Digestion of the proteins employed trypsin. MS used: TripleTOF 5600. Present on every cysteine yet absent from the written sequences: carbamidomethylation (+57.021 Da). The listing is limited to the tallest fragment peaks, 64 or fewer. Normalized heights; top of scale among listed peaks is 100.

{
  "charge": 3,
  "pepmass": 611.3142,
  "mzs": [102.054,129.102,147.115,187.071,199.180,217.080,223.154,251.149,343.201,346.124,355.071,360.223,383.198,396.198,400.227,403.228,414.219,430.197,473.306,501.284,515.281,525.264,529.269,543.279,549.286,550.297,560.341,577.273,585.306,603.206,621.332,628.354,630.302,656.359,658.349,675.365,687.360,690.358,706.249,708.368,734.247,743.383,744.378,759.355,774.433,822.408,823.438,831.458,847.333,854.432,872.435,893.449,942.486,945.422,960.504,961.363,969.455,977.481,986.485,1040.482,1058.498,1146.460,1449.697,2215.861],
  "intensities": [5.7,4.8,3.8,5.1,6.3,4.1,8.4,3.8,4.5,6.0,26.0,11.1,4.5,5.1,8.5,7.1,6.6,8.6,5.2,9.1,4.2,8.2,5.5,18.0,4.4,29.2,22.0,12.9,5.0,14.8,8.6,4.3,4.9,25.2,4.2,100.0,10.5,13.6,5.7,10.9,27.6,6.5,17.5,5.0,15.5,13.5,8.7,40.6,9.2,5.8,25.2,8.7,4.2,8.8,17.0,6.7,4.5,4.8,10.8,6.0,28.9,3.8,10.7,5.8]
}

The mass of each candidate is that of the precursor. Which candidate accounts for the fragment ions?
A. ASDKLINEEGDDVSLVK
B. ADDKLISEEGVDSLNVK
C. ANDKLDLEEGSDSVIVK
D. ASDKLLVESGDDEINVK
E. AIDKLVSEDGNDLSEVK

The answer is B.

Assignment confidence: 0.99
Assigned peaks: y6 (675.365), y8 (831.458), b10 (1058.498), b6 (656.359), b8 (872.435), y5 (560.341), b5 (543.279), y9 (960.504), y7 (774.433), y3 (360.223), y15^2 (823.438), b4 (430.197), b5-18 (525.264), b7 (743.383), SEE internal (346.124), b10-18 (1040.482), b8-18 (854.432), E immonium (102.054), y4 (473.306), b2 (187.071), y1-18 (129.102), y3-17 (343.201), y6-17 (658.349), a5 (515.281), y9-18 (942.486), SE internal (217.080), y1 (147.115)